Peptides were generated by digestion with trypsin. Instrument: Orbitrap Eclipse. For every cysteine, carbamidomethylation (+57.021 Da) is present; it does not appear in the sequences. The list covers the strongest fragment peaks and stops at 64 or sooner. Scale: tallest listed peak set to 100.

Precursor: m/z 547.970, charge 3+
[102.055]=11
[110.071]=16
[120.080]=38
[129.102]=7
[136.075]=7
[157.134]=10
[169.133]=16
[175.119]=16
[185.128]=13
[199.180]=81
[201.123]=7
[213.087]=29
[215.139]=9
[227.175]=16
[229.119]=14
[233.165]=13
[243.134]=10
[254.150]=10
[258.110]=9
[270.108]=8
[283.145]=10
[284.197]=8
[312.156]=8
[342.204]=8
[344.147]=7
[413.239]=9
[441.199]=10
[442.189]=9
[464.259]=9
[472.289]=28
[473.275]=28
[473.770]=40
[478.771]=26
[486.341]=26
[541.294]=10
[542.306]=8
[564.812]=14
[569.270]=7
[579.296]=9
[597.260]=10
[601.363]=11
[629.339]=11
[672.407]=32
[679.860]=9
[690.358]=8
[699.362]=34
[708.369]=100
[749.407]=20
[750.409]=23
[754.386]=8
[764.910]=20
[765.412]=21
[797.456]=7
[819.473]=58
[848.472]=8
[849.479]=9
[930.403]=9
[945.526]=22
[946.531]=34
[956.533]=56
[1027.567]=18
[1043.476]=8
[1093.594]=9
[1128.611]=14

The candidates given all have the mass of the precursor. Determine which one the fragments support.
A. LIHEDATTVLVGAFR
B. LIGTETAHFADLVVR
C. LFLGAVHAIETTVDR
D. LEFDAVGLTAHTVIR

B fits best. A count of matched b and y ions gives 5 for A, 16 for B, 3 for C and 4 for D.

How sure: 0.99
Fragment matches:
102.055 → imm E
110.071 → imm H
120.080 → imm F
175.119 → y1+
199.180 → a2+
201.123 → int DL-CO
227.175 → b2+
229.119 → int DL
284.197 → b3+
478.771 → y8++
486.341 → y4+
564.812 → y10++
601.363 → y5+
629.339 → y11++
672.407 → y6+
679.860 → y12++
699.362 → y13-H2O++
708.369 → y13++
764.910 → y14++
765.412 → y14++ 13C
819.473 → y7+
956.533 → y8+
1027.567 → y9+
1128.611 → y10+
Likely co-fragmented peptide: LAVEQPDVEIFPVGIHGTHK [z=4] - b2+ 185.128, b4+ 413.239, y5+ 579.296, y7+ 749.407, y8+ 848.472, y9+ 945.526